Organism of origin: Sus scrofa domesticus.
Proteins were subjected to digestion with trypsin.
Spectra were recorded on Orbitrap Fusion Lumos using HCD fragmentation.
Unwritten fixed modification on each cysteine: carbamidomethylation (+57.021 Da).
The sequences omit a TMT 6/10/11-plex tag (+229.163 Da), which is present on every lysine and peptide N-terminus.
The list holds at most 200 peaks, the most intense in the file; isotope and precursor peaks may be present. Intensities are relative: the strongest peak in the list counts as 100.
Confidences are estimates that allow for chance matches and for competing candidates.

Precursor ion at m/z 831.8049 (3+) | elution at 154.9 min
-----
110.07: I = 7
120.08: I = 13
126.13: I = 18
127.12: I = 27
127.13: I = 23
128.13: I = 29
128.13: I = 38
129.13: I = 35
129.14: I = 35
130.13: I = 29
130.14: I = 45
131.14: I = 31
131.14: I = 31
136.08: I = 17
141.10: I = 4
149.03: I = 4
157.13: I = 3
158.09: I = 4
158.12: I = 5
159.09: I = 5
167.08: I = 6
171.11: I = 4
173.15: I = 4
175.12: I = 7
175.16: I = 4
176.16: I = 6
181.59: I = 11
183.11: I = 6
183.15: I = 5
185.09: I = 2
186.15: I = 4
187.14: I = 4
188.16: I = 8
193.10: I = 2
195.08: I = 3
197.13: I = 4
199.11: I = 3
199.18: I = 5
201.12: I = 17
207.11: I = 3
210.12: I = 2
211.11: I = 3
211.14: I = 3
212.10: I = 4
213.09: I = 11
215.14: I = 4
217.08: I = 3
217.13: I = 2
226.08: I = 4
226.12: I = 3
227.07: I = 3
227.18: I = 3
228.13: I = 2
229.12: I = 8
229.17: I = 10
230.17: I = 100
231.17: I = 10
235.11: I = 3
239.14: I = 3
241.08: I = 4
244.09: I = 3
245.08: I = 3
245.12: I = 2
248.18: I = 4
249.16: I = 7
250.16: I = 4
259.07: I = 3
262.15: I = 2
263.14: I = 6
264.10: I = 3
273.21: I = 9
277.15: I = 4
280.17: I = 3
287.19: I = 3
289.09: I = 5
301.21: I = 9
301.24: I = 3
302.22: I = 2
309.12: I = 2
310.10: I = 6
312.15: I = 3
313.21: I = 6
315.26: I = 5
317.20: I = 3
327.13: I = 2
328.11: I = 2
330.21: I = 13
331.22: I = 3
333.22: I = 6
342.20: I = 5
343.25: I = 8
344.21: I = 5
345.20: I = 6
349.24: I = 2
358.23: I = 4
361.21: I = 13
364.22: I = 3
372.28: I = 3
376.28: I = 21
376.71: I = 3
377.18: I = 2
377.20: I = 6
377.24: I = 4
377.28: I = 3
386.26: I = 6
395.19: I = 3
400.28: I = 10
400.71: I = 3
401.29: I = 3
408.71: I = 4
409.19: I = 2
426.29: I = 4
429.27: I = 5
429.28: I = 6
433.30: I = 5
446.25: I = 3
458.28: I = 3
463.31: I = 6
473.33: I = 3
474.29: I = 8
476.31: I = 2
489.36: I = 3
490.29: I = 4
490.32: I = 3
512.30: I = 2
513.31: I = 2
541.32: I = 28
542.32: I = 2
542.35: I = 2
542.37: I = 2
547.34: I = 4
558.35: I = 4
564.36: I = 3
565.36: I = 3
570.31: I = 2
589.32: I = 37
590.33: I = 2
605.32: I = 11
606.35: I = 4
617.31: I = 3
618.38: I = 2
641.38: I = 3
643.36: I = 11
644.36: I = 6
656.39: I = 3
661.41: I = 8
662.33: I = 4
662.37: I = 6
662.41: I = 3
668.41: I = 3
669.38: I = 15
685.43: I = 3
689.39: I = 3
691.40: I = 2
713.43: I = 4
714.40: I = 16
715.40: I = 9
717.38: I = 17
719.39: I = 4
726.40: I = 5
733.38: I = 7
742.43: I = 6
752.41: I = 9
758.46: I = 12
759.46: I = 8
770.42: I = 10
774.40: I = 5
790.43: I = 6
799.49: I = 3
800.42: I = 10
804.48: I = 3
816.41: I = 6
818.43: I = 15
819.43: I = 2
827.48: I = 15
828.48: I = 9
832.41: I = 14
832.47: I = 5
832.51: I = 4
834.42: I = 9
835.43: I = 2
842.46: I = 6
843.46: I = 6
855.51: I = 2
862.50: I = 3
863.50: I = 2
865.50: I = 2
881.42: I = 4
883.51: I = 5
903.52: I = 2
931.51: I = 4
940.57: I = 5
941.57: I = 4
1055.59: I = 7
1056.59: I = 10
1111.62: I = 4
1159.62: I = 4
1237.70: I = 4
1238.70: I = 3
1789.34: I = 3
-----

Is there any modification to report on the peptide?
None.

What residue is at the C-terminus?
It is lysine (K).

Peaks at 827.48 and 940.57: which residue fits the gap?
The separation is 113.09, consistent with leucine or isoleucine (L/I) at residue mass 113.08.

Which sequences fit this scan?
LGQDALLDLSFAYVPPTSK (99%)

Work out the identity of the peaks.
tag ion = 230.17, reporter ion = 130.14, reporter ion = 128.13, reporter ion = 129.13, reporter ion = 129.14, reporter ion = 131.14, reporter ion = 131.14, reporter ion = 128.13, reporter ion = 130.13, reporter ion = 127.12, reporter ion = 127.13, y1 = 376.28, reporter ion = 126.13, immonium Y = 136.08, b5 = 714.40, b6 = 827.48, immonium F = 120.08, y5 = 758.46, b4 = 643.36, b2 = 400.28, tag ion iso1 = 231.17, b6 iso1 = 828.48, b5 iso1 = 715.40, b1 = 343.25, y4 = 661.41, y5 iso1 = 759.46, b8 = 1055.59, b4 iso1 = 644.36, y2 = 463.31, b7 = 940.57, y6^2+ = 429.27, a1 = 315.26, b10-H2O = 1237.70, b7 iso1 = 941.57, a6 = 799.49, b10-H2O iso1 = 1238.70, a2 = 372.28, y3 = 564.36, y4 iso1 = 662.41

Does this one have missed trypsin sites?
Count: 0.

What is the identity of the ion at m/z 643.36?
m/z: 643.36 | Ion: b4 | Description: the first 4 residues (LGQD), charge 1+